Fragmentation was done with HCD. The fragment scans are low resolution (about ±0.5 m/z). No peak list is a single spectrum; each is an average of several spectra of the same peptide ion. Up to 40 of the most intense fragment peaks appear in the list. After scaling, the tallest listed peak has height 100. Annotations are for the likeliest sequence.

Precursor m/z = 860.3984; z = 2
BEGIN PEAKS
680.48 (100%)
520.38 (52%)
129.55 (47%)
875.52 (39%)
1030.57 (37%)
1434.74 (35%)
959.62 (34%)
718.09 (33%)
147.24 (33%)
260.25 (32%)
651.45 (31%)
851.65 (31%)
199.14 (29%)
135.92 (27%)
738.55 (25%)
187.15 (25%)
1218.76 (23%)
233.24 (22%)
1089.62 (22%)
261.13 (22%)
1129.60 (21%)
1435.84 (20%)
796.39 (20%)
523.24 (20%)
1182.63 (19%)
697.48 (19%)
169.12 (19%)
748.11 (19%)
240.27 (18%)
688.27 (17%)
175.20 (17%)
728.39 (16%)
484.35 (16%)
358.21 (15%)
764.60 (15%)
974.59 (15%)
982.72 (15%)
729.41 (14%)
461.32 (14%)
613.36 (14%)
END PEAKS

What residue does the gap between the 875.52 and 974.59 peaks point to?
That is a gap of 99.07, so it matches valine (V) (residue mass 99.07).

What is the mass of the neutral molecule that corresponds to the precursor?
1718.782 Da, which is the difference m/z − 1.00728 multiplied by 2.

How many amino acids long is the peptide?
It has 15 residues.

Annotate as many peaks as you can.
- y(1) +K, 147.24
- y(2) +L, 260.25
- y(4) +PY, 520.38
- y(5) +M, 651.45
- y(6) +S, 738.55
- y(7) +H, 875.52
- y(8) +V, 974.59
- y(9) +D, 1089.62
- y(10) +E, 1218.76
- y(12) +SE, 1434.74
- y(12)^2, 718.09
- b(2) +EG, 187.15
- b(2)-H2O, 169.12
- b(5)-H2O, 484.35
- b(6)-H2O, 613.36
- b(7)-H2O, 728.39
- b(11)-H2O, 1182.63
- prec-H2O^2, 851.65
- y(12) iso1, 1435.84

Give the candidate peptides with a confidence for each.
EGVSEEDVHSMPYLK (prob. 99%)